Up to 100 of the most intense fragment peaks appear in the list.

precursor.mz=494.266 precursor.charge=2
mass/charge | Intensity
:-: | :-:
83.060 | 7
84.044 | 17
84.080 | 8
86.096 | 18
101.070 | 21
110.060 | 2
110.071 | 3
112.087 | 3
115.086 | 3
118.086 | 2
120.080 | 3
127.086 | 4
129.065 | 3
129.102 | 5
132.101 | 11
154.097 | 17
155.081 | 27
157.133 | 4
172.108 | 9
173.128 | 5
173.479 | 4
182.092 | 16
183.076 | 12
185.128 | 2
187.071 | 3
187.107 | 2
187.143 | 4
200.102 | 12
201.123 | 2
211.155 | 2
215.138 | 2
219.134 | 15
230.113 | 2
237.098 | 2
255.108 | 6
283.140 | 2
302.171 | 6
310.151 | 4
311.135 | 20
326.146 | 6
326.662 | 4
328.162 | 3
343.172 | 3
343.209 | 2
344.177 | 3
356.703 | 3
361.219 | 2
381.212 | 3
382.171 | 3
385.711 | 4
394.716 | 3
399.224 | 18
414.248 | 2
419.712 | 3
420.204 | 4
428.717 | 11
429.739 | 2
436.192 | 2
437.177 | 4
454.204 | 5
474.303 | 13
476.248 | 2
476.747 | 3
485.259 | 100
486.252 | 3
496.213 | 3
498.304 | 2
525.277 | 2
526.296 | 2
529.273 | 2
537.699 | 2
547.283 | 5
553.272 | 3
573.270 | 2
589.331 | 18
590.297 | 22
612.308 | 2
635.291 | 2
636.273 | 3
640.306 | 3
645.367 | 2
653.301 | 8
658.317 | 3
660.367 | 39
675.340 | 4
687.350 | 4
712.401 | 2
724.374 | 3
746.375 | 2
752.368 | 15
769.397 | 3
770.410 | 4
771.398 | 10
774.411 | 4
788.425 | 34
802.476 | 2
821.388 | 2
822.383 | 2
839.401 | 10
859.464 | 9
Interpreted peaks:
132.101	y1 +L
219.134	y2 +S
474.303	y4 +RV
589.331	y5 +D
660.367	y6 +A
788.425	y7 +Q
394.716	y7 2+
859.464	y8 +A
200.102	b2 +QA
328.162	b3 +Q
769.397	b7
428.717	b8 2+ +S
201.123	y2-H2O
770.410	y7-H2O
771.398	y7-NH3
385.711	y7-H2O 2+
182.092	b2-H2O
183.076	b2-NH3
310.151	b3-H2O
311.135	b3-NH3
382.171	b4-NH3
496.213	b5-H2O
653.301	b6-NH3
326.662	b6-H2O 2+
752.368	b7-NH3
839.401	b8-NH3
419.712	b8-H2O 2+
420.204	b8-NH3 2+
101.070	a1
172.108	a2
485.259	prec-H2O 2+
187.071	internal-AD
187.107	internal-VS
343.172	internal-ADR
343.209	internal-RVS
84.044	imm(Q-NH3)
86.096	imm(L/I)
112.087	imm(R-NH3)
Peptide: QAQADRVSL (confidence 0.99)
Modified residues: none | Molecular formula: C40H70N14O15 | Theoretical neutral mass: 986.5145 Da | Intensity explained: 65% | From protein: HLA class I histocompatibility antigen, C alpha chain (HLA-C, P10321) | Measured neutral mass: 986.517 Da

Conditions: The sample analysed here came from Homo sapiens. The sample: run type: fraction series; strain: SK-N-MC expressing HLA-A*02:01; material: cells; health: Ewing sarcoma; treatment: interferon gamma; dose: 100 IU/mL; time: 24 h; extract: HLA class I peptides (bb7.2 immunoprecipitation); fraction: 3. The samples were not digested with a protease. Instrument: Orbitrap Fusion; fragmentation: HCD.